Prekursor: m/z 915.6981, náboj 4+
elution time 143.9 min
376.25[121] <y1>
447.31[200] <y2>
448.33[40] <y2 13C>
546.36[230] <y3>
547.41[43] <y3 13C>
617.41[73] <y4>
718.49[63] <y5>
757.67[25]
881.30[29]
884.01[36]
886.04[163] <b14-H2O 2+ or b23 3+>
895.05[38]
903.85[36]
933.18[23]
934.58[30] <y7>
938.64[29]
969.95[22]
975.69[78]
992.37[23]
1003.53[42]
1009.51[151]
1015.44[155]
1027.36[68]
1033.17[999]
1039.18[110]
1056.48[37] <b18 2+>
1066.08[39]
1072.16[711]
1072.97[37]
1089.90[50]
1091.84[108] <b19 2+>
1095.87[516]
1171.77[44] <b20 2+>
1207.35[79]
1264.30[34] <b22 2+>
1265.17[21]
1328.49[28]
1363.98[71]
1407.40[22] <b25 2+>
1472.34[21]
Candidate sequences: {"(tmt)-IGTC(cam)ATMFSSEVQFGHAGAC(cam)ANQASETAVAK(tmt)": "very high, 99%"}
Elemental formula: C149[13C]8H249N41[15N]2O51S3; Calculated mass: 3658.7584 Da; Precursor error: +1.3 ppm; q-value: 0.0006; Residues the ladder does not order: I1-G18, A21-N22, Q23-A24

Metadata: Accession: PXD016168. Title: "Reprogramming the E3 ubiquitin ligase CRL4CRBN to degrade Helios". The sample analysed here came from Homo sapiens. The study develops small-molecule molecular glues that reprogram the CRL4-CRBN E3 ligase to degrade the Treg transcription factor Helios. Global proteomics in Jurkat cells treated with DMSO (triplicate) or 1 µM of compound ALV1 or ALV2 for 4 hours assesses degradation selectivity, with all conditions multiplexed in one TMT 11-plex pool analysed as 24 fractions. Conditions of this sample: run type: fraction series; strain: Jurkat; material: cells; health: T-cell acute lymphoblastic leukemia cell line; time: 4 hours; tmt channels: vehicle (DMSO) x3, ALV1 1 µM, ALV2 1 µM; fraction: 7. Digestion enzyme: trypsin. Note that the data were acquired on Orbitrap Fusion Lumos with CID fragmentation. Fragment tolerance: 0.5 m/z.